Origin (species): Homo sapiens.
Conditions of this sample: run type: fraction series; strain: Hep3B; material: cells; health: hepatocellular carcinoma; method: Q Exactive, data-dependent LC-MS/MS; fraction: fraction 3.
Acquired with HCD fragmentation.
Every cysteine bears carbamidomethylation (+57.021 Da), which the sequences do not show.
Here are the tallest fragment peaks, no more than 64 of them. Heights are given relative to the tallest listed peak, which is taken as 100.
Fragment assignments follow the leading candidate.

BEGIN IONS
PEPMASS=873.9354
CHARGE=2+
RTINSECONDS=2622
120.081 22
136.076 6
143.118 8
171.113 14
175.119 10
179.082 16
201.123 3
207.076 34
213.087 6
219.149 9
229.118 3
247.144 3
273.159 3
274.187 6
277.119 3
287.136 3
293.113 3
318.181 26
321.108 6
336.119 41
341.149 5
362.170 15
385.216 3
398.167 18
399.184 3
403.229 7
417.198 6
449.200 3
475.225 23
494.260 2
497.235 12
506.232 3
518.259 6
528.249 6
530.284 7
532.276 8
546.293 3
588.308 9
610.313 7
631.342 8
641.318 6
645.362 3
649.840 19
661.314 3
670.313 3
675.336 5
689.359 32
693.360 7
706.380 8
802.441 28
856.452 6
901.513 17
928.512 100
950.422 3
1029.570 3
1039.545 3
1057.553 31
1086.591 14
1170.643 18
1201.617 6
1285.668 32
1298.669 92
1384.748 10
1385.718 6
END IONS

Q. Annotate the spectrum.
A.
- 175.119: y1 +R
- 475.225: y4 +GNE
- 588.308: y5 +I
- 689.359: y6 +T
- 802.441: y7 +I
- 901.513: y8 +V
- 1029.570: y9 +Q
- 1086.591: y10 +G
- 1201.617: y11 +D
- 1298.669: y12 +P
- 649.840: y12^2+
- 706.380: y13^2+ +L
- 207.076: b1 +(+43.01)-Y
- 336.119: b2 +E
- 449.200: b3 +L
- 287.136: y2-NH3
- 528.249: b4-H2O
- 179.082: a1
- 143.118: int. IG-CO
- 171.113: int. IG
- 213.087: int. PD
- 398.167: int. PDGQ
- 497.235: int. PDGQV
- 136.076: immonium Y

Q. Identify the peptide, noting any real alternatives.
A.
- (+43.01)-YELPDGQVITIGNER (99%)

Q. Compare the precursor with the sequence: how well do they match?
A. -1.2 ppm, based on a calculated m/z of 873.9365.